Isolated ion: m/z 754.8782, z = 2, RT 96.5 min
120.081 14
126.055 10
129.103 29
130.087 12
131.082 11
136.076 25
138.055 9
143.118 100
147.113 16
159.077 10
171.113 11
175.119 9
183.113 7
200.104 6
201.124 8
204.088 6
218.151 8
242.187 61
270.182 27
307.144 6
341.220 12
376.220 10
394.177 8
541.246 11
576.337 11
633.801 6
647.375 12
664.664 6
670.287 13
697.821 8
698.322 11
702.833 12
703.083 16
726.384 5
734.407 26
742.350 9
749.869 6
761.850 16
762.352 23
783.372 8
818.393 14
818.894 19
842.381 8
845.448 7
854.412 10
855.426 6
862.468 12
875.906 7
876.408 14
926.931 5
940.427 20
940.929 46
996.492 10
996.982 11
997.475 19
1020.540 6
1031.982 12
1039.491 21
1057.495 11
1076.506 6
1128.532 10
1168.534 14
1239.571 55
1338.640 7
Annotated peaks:
  147.113 y1
  307.144 y2
  394.177 y3
  541.246 y4
  670.287 y5
  783.372 y6
  854.412 y7
  1039.491 y9
  1168.534 y10
  1239.571 y11
  1338.640 y12
  171.113 b1
  270.182 b2
  341.220 b3
  726.384 b7
  129.103 y1-18
  130.087 y1-17
  143.118 a1
  242.187 a2
  200.104 internal QA
  120.081 imm. F
Top hit: (+57.02)-IVAEGQAIEFSC(+57.02)K
Probability correct: 85%
Mods: carbamidomethylation on the N-terminus and carbamidomethylation on C12
Molecular formula: C65H105N17O22S
Monoisotopic mass: 1507.7341 Da
Error: +5.1 ppm
Share of listed intensity explained: 46%
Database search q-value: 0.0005
Source protein: KETTIN (Bmkettin, Q8T103)
Residues: 4635-4647
Taxon: Bombyx mori
Neutral mass: 1507.742 Da
Order not fixed by the main ion series: G5-Q6

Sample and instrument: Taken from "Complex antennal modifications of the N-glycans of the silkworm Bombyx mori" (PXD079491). Sample from Bombyx mori. Peptides were generated by digestion with trypsin. Spectra were acquired by HCD fragmentation; the instrument was Q Exactive HF.